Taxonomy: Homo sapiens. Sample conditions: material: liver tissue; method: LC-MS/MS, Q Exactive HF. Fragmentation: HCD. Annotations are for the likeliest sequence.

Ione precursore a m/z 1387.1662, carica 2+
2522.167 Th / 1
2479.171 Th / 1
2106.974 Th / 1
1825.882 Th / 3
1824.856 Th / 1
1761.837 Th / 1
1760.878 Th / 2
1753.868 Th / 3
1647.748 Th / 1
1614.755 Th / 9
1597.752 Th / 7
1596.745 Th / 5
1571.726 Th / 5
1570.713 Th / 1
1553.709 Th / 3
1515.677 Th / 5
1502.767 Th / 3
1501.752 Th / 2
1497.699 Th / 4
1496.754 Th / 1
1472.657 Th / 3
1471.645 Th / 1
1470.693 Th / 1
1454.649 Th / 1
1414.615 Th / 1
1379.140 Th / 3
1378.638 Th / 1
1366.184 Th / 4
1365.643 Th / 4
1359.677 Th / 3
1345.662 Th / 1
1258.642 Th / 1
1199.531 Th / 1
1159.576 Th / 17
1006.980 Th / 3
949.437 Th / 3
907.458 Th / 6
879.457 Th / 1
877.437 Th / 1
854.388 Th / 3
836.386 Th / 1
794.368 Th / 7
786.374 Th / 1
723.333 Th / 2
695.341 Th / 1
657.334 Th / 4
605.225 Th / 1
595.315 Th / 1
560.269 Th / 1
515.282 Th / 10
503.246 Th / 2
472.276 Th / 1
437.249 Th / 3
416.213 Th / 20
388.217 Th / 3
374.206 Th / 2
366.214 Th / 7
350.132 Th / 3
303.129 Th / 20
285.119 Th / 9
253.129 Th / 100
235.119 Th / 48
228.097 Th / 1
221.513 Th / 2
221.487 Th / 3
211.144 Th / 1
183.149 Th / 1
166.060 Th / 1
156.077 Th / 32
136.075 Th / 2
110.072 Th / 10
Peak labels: 110.072 immonium H, 136.075 immonium Y, 156.077 y1, 183.149 int PI-CO, 211.144 int PI, 228.097 b2-H2O, 235.119 y2-H2O, 253.129 y2, 285.119 b3-H2O, 303.129 b3, 350.132 int YEG, 366.214 y3, 374.206 int PIY, 388.217 a4, 416.213 b4, 437.249 y4, 503.246 int PIYE, 515.282 b5, 560.269 int PIYEG, 657.334 y6, 723.333 int PIYEGY, 786.374 y7, 877.437 y16^2, 949.437 y8, 1006.980 y19^2, 1159.576 y10, 1258.642 y11, 1359.677 y12, 1378.638 precursor-NH3^2, 1379.140 precursor-NH3^2 M+1, 1414.615 b14, 1496.754 y13, 1515.677 b15, 1596.745 b16-H2O, 1597.752 b16-H2O M+1, 1614.755 b16, 1753.868 y16, 1824.856 b18
Plausible peptides:
* (carb)-TTGIVMDSGDGVTHTVPIYEGYALPH [99%]
Modifications: carbamylation on the N-terminus
Chemical formula: C122H185N31O41S
Precursor error: +4.1 ppm
Explained intensity: 82%
Cleavages seen: 16 of 25
Measured neutral mass: 2772.318 Da
Order taken from the database: T1-G3, M6-D7, S8-D10, G11-T13, P17-I18, G21-Y22